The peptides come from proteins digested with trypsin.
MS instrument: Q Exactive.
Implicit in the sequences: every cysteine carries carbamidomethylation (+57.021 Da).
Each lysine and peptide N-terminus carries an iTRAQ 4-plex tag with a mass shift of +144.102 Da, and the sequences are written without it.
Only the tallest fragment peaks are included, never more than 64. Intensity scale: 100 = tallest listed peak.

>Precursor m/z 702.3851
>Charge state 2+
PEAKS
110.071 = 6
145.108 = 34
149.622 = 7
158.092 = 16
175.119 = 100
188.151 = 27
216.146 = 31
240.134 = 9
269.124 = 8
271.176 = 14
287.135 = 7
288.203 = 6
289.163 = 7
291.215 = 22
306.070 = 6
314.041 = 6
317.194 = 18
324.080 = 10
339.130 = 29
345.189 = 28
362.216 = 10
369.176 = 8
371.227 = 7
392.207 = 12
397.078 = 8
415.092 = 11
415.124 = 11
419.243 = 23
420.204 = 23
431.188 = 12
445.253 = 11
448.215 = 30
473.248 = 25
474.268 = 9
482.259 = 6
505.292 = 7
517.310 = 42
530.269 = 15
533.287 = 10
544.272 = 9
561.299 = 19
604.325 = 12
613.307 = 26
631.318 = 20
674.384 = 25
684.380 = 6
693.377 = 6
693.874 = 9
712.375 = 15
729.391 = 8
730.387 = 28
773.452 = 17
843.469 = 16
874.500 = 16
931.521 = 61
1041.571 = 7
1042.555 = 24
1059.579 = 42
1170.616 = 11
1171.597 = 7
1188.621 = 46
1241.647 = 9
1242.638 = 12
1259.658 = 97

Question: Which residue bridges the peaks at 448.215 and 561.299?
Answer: gap=113.084; residue=leucine or isoleucine (L/I); residue mass=113.084

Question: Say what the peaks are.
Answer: cleaved tag (145.108); y1-NH3 (158.092); y1 (175.119); a1 (188.151); b1 (216.146); y2-NH3 (287.135); a2 (317.194); b2 (345.189); GTVL internal (371.227); y4-NH3 (431.188); a3 (445.253); y4 (448.215); b3 (473.248); b4 (530.269); y5-NH3 (544.272); y5 (561.299); b5-H2O (613.307); b5 (631.318); y6 (674.384); parent-H2O++ (693.377); parent-NH3++ (693.874); b6-H2O (712.375); b6 (730.387); y7 (773.452); b7 (843.469); y8 (874.500); y9 (931.521); y10-H2O (1041.571); y10-NH3 (1042.555); y10 (1059.579); y11-H2O (1170.616); y11-NH3 (1171.597); y11 (1188.621)

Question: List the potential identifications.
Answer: AEQGTVLIGSER (99%)

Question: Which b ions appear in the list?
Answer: b1, b2, b3, b4, b5, b6 and b7.